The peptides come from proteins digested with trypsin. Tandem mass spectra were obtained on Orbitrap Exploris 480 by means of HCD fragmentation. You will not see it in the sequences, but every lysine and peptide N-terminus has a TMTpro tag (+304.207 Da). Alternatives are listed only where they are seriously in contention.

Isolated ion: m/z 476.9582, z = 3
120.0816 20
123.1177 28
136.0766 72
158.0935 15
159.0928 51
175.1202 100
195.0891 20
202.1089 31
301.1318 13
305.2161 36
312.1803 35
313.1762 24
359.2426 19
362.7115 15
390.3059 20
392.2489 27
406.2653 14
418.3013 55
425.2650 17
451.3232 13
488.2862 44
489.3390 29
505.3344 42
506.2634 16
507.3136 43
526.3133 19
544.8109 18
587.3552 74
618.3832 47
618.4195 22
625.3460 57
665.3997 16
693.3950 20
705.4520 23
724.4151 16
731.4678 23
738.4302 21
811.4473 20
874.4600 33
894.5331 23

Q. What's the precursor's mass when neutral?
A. Neutral mass = 3 × (m/z − 1.00728) = 1427.853 Da.

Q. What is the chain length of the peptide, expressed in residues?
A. Its length is 10 residues.

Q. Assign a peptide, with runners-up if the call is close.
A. SLLSHGLLER - 0.99

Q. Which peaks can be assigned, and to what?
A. 175.1202 y(1), 587.3552 y(5), 505.3344 b(2), 305.2161 cleaved tag, 392.2489 b(1), 705.4520 b(4), 618.4195 b(3), 811.4473 y(7), 724.4151 y(6), 362.7115 y(6)++, 158.0935 y(1)-NH3

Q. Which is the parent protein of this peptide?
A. RRM domain-containing protein (Hnrnpll, Q3UXJ3), residues 45 to 54.